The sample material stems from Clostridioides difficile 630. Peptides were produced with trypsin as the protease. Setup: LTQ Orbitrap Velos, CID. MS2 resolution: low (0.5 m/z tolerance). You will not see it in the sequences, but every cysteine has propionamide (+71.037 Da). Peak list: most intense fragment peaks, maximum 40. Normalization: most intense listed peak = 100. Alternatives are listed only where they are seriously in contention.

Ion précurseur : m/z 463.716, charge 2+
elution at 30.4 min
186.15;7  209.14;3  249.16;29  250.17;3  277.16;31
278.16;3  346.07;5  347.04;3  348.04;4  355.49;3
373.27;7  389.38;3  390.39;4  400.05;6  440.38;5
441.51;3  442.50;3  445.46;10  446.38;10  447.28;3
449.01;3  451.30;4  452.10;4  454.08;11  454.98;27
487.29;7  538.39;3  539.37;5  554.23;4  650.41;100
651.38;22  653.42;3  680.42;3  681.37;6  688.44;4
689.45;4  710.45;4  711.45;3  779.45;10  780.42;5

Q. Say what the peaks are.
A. 249.16 a2; 277.16 b2; 373.27 y3; 440.38 b3; 454.98 precursor-H2O 2+; 487.29 y4; 554.23 b4; 650.41 y5; 651.38 b5; 779.45 y6; 780.42 b6

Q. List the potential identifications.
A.
  FEYNPEK | 0.99

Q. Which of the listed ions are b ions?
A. b2, b3, b4, b5 and b6.

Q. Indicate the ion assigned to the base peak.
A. The peak at m/z 650.41 is assigned to y5, which represents the last 5 residues (YNPEK), charge 1+.

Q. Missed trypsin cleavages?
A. No missed cleavages.